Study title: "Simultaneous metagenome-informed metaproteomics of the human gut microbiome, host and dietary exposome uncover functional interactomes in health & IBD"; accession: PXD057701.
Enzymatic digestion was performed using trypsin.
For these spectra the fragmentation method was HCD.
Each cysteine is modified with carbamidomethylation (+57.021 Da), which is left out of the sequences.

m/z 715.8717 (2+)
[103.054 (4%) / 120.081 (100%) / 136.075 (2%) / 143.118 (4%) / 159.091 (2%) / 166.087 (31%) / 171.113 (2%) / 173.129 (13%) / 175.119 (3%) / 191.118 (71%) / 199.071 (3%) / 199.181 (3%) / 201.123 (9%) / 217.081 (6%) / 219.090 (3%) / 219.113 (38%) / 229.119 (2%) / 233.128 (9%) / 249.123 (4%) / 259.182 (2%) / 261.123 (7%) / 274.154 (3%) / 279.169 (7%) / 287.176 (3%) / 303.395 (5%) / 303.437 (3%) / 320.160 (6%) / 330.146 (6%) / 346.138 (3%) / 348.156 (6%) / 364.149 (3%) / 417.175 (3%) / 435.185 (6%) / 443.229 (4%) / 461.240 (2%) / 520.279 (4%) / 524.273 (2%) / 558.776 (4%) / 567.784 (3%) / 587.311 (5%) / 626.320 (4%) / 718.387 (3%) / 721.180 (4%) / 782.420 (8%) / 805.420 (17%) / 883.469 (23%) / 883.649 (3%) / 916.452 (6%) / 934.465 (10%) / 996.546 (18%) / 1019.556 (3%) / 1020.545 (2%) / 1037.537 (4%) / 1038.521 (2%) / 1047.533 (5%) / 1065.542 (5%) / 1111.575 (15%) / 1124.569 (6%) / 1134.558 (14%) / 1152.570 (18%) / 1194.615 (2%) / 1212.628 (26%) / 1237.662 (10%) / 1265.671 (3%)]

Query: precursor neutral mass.
M = (m/z − 1.00728) × 2 = 1429.729 Da.

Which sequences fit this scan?
AFTDLTRPYSIF
Conf.: 99%

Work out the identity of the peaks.
immonium F at 120.081; immonium Y at 136.075; y1 at 166.087; int. SI-CO at 173.129; a2 at 191.118; int. TD-H2O at 199.071; int. SI at 201.123; int. TD at 217.081; b2 at 219.113; int. DL at 229.119; int. PY-CO at 233.128; int. FT at 249.123; int. PY at 261.123; y2 at 279.169; b3 at 320.160; int. PYS-H2O at 330.146; int. FTD-H2O at 346.138; int. PYS at 348.156; int. FTD at 364.149; b4-H2O at 417.175; b4 at 435.185; b8-NH3²⁺ at 443.229; int. PYSI at 461.240; b9-H2O²⁺ at 524.273; b10-H2O²⁺ at 567.784; y5 at 626.320; y6 at 782.420; b7 at 805.420; y7 at 883.469; y8 at 996.546; a9 at 1037.537; b9-H2O at 1047.533; b9 at 1065.542; y9 at 1111.575; a10 at 1124.569; b10-H2O at 1134.558; b10 at 1152.570; y10-H2O at 1194.615; y10 at 1212.628

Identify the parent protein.
Mucosal pentraxin (Mptx1, Q8R1M8, Mus musculus), residues 58 to 69; the same sequence is also encoded elsewhere (other genes: 1).